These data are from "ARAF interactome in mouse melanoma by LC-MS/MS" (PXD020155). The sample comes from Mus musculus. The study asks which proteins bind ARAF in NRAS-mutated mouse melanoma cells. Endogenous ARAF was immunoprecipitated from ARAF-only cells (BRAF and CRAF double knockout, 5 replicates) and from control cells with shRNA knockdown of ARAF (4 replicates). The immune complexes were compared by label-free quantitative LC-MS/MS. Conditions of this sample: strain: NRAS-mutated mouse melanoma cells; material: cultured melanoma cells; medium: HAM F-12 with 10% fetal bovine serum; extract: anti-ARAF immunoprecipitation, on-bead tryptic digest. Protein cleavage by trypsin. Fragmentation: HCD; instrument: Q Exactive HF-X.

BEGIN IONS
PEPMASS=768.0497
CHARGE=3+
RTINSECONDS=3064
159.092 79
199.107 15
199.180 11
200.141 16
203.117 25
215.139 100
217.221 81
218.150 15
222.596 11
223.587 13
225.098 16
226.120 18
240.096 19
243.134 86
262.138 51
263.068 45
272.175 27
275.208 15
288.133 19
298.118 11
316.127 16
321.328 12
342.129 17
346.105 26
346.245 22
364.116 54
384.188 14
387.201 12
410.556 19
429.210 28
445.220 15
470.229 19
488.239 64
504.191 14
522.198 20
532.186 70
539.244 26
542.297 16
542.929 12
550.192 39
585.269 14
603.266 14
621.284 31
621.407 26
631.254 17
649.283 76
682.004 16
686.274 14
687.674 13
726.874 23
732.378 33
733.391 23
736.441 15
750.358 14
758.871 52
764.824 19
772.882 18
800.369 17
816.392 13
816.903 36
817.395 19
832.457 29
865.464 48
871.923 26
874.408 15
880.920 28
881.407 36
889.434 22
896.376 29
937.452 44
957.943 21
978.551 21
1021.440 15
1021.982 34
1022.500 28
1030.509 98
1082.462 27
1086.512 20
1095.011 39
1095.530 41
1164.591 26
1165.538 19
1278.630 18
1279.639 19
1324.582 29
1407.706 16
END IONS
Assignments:
159.092 W immonium
215.139 a(2)+
243.134 b(2)+
275.208 y(2)+
346.245 y(3)+
429.210 b(3)+
542.297 b(4)+
621.407 y(5)+
736.441 y(6)+
772.882 y(13)++
816.392 y(14)++
865.464 y(7)+
871.923 y(15)-H2O++
880.920 y(15)++
937.452 y(16)++
978.551 y(8)+
1021.982 y(17)-NH3++
1030.509 y(17)++
1086.512 y(18)-NH3++
1095.011 y(18)++
1279.639 y(11)+
1324.582 b(11)+
1407.706 y(12)+
Likeliest peptide: IEWLESHQDADIEDFKAKK
Probability correct: 0.99
Intensity explained: 34%
Cleavages seen: 14 of 18
From protein: Endoplasmic reticulum chaperone BiP (Hspa5, P20029)
Protein positions: 603-621